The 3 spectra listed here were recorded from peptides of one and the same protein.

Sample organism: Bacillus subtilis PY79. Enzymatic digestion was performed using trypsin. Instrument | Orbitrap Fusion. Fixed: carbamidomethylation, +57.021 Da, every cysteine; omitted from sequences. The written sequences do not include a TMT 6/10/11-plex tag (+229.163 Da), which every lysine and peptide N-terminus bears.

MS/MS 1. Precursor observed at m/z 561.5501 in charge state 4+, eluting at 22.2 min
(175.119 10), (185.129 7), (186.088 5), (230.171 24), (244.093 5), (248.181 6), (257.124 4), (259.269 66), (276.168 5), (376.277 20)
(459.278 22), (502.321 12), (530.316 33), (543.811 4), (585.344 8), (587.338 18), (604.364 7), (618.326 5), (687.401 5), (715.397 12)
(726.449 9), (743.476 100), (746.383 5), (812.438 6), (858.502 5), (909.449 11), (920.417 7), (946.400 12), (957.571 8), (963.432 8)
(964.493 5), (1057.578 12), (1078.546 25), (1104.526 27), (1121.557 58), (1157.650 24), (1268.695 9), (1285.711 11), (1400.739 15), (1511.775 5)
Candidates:
1) ATGAGQQDQAEVDPNKR (confidence 99%)
Interpreted peaks:
175.119 y1
186.088 int GQ
230.171 intact tag
244.093 int QD
257.124 int QQ
459.278 b3
502.321 a4
530.316 b4
543.811 y7^2+
587.338 b5
687.401 a6
715.397 b6
726.449 y4-NH3
743.476 y4
858.502 y5
957.571 y6
1157.650 y8
1268.695 y9-NH3
1285.711 y9
1400.739 y10
1511.775 y11-NH3

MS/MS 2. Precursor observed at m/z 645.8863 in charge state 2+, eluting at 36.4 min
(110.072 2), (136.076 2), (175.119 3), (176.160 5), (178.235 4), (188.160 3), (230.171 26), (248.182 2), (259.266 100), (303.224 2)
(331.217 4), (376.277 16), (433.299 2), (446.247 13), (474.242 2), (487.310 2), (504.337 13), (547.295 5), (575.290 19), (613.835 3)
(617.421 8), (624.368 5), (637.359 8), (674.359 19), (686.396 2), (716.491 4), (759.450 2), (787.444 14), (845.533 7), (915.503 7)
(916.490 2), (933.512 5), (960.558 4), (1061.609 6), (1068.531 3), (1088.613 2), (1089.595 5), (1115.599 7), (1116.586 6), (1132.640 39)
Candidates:
1) TDEVIQK (confidence 99%)
Interpreted peaks:
230.171 intact tag
303.224 a1
331.217 b1
376.277 y1
446.247 b2
487.310 y2-NH3
504.337 y2
547.295 a3
575.290 b3
617.421 y3
674.359 b4
716.491 y4
759.450 a5
787.444 b5
845.533 y5
915.503 b6
960.558 y6

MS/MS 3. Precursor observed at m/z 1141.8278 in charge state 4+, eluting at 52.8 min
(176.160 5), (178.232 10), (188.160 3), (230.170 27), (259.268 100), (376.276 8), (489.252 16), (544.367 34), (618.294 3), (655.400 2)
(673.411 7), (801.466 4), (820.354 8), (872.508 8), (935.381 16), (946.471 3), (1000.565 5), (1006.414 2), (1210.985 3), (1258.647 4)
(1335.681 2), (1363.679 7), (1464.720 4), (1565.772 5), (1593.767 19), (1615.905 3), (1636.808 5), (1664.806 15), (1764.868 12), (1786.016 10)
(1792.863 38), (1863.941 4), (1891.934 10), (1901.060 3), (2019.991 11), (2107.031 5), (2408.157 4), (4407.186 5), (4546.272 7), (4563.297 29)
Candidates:
1) GSDESDDAKTEAQVQSTAEAGQDVAKEEQAQEPAK (confidence 99%)
Interpreted peaks:
230.170 intact tag
376.276 y1
489.252 b3
544.367 y3
618.294 b4
655.400 y4-H2O
673.411 y4
801.466 y5
820.354 b6
872.508 y6
935.381 b7
946.471 b14^2+
1000.565 y7
1006.414 b8
1258.647 y9
1335.681 a9
1363.679 b9
1464.720 b10
1565.772 a11
1593.767 b11
1615.905 y10
1636.808 a12
1664.806 b12
1764.868 a13
1786.016 y12
1792.863 b13
1863.941 a14
1891.934 b14
2019.991 b15
2107.031 b16
2408.157 b19

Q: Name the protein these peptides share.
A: Dihydrolipoyllysine-residue acetyltransferase component of pyruvate dehydrogenase complex (pdhC, P21883).

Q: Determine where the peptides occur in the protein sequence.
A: GSDESDDAKTEAQVQSTAEAGQDVAKEEQAQEPAK (88-122), ATGAGQQDQAEVDPNKR (123-139), TDEVIQK (295-301).

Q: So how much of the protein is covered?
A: Covered: 59 of 442 residues = 13%.